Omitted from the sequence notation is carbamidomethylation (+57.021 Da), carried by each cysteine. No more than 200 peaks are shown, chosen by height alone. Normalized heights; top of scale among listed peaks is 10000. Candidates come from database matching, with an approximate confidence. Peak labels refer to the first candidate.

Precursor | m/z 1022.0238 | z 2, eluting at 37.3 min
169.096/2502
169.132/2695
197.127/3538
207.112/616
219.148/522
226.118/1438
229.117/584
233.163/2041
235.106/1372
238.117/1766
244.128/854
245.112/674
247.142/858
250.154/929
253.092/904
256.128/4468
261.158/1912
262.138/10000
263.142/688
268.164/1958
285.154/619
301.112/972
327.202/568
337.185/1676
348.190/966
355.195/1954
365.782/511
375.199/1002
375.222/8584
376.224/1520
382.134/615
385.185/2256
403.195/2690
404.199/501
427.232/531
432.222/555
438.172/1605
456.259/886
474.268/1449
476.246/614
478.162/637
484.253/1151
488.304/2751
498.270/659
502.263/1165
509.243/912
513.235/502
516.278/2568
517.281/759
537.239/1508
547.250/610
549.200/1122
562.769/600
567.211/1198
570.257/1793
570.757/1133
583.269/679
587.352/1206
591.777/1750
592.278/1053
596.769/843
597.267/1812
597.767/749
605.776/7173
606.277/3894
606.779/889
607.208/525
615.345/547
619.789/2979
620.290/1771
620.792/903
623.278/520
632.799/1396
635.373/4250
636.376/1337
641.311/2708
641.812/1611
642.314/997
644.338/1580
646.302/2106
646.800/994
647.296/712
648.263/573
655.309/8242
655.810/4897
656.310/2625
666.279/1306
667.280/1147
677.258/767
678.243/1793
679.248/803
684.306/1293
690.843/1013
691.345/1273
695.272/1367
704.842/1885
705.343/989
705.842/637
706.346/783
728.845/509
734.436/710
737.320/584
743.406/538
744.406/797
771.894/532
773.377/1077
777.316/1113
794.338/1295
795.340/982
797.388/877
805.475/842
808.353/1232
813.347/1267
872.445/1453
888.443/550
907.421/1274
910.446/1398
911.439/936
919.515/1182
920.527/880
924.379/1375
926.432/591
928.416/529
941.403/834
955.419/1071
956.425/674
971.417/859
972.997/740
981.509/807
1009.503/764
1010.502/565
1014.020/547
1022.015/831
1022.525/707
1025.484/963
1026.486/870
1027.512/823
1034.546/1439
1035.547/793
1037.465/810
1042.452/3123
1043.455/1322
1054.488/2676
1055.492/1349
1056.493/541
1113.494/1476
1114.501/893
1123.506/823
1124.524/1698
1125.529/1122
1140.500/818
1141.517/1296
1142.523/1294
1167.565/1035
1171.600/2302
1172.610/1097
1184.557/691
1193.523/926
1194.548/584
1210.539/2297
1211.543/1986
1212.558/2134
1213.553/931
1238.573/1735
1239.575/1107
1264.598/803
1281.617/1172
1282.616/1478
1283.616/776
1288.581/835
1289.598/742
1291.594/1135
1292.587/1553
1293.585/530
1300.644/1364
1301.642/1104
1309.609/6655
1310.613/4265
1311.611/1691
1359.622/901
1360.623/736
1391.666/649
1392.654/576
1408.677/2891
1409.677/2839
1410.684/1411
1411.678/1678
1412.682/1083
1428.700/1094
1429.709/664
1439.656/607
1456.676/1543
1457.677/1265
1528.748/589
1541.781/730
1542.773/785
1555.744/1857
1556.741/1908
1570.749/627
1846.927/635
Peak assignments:
169.096: int. PA
169.132: a_2+
197.127: b_2+
207.112: int. SF-CO
219.148: int. VF-CO
229.117: int. LD
233.163: int. FL-CO
235.106: int. SF
238.117: int. PAS-H2O
244.128: y_2-H2O+
245.112: y_2-NH3+
247.142: int. VF
250.154: b_3-H2O+
253.092: int. HD
256.128: int. PAS
261.158: int. FL
262.138: y_2+
263.142: y_2+ 13C
268.164: b_3+
285.154: int. NAV
301.112: int. DNA
327.202: a_4+
337.185: b_4-H2O+
348.190: int. SFL
355.195: b_4+
375.222: y_3+
376.224: y_3+ 13C
382.134: int. EHD
403.195: int. PASF
404.199: int. PASF 13C
432.222: int. NAVF
438.172: int. HDNA
474.268: a_5+
476.246: int. SFLQ
484.253: b_5-H2O+
488.304: y_4+
502.263: b_5+
516.278: int. PASFL
517.281: int. PASFL 13C
562.769: b_10++
587.352: a_6+
615.345: b_6+
619.789: b_11++
620.290: b_11++ 13C
620.792: b_11++ 13C2
635.373: y_5+
636.376: y_5+ 13C
644.338: int. PASFLQ
646.302: b_12-H2O++
646.800: b_12-H2O++ 13C
647.296: b_12-H2O++ 13C2
655.309: b_12++
655.810: b_12++ 13C
656.310: b_12++ 13C2
704.842: b_13++
705.343: b_13++ 13C
705.842: b_13++ 13C2
706.346: b_13++ 13C3
734.436: y_6+
743.406: b_7+
805.475: y_7+
872.445: b_8+
888.443: y_15++
919.515: y_8+
920.527: y_8+ 13C
981.509: a_9+
1009.503: b_9+
1010.502: b_9+ 13C
1034.546: y_9+
1035.547: y_9+ 13C
1124.524: b_10+
1125.529: b_10+ 13C
1171.600: y_10+
1172.610: y_10+ 13C
1238.573: b_11+
1239.575: b_11+ 13C
1281.617: a_12+
1282.616: a_12+ 13C
1283.616: a_12+ 13C2
1291.594: b_12-H2O+
1292.587: b_12-NH3+
1293.585: b_12-NH3+ 13C
1300.644: y_11+
1301.642: y_11+ 13C
1309.609: b_12+
1310.613: b_12+ 13C
1311.611: b_12+ 13C2
1408.677: b_13+
1409.677: b_13+ 13C
1410.684: b_13+ 13C2
1411.678: y_12-NH3+
1412.682: y_12-NH3+ 13C
1428.700: y_12+
1429.709: y_12+ 13C
1541.781: y_13+
1542.773: y_13+ 13C
1555.744: b_14+
1556.741: b_14+ 13C
1846.927: y_16+
Assignment: VPASFLQEHDNAVFILDK, probability 0.99
Mods: none | Formula: C94H143N23O28 | Monoisotopic mass: 2042.0473 Da | Explained intensity: 59% | Protein's organism: Flavobacterium johnsoniae | Neutral mass: 2042.033 Da | Order taken from the database: V1-P2, D17-K18

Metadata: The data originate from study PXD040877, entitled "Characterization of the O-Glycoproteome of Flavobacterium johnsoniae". The material is from Flavobacterium johnsoniae UW101. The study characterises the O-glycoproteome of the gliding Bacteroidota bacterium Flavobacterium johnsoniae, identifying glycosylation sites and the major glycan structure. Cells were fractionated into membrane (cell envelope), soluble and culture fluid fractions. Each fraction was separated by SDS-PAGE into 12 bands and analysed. The sample: strain: UW101; material: soluble fraction; extract: SDS-PAGE gel bands, trypsin digest. Cleaved with trypsin. Which instrument? Orbitrap Fusion Lumos.